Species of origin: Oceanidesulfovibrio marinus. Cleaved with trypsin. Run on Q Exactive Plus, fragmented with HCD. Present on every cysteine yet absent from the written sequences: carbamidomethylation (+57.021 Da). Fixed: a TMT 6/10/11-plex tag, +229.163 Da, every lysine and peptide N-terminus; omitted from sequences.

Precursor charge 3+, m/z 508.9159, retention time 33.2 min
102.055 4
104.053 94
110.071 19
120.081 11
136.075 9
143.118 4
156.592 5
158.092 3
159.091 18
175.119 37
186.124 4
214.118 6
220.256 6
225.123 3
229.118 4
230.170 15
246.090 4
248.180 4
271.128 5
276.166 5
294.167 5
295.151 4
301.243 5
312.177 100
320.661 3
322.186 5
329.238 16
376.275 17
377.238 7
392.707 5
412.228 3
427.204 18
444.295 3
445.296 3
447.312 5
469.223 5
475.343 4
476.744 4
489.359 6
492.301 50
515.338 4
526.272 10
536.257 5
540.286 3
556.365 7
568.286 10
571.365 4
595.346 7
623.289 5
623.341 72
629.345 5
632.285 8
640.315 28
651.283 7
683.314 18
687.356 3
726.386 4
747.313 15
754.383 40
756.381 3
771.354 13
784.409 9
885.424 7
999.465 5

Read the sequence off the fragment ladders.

Precursor neutral mass is 1523.726 Da (m/z 508.9159, charge state 3+).

Take water plus a proton (19.018) as the start and read the y series from the C-terminus:
y1 175.119: +156.101 = R
y2 312.177: +137.058 = H
y3 427.204: +115.027 = D
y4 526.272: +99.068 = V
y5 640.315: +114.043 = N
y6 771.354: +131.039 = M
Delta (MH+ - last y): 753.38 = a stretch of undetermined residues

Take a proton (1.007) as the start and read the b series from the N-terminus:
b1 329.238: +328.231 = V with the terminal +229.16
b2 492.301: +163.063 = Y
b3 623.341: +131.040 = M
b4 754.383: +131.042 = M
b5 885.424: +131.041 = M
b6 999.465: +114.041 = N

Spectrum assigned to VYMMMNVDHR (calc. 1523.725 Da).

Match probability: 0.99
Explained peaks:
104.053: imm M
110.071: imm H
136.075: imm Y
156.592: y(2)(2+)
158.092: y(1)-17
175.119: y(1)
186.124: internal NV-28
214.118: internal NV
230.170: tag ion
246.090: internal MN
294.167: y(2)-18
295.151: y(2)-17
301.243: a(1)
312.177: y(2)
320.661: y(5)(2+)
329.238: b(1)
427.204: y(3)
492.301: b(2)
526.272: y(4)
595.346: a(3)
623.289: y(5)-17
623.341: b(3)
640.315: y(5)
726.386: a(4)
754.383: b(4)
771.354: y(6)
885.424: b(5)
999.465: b(6)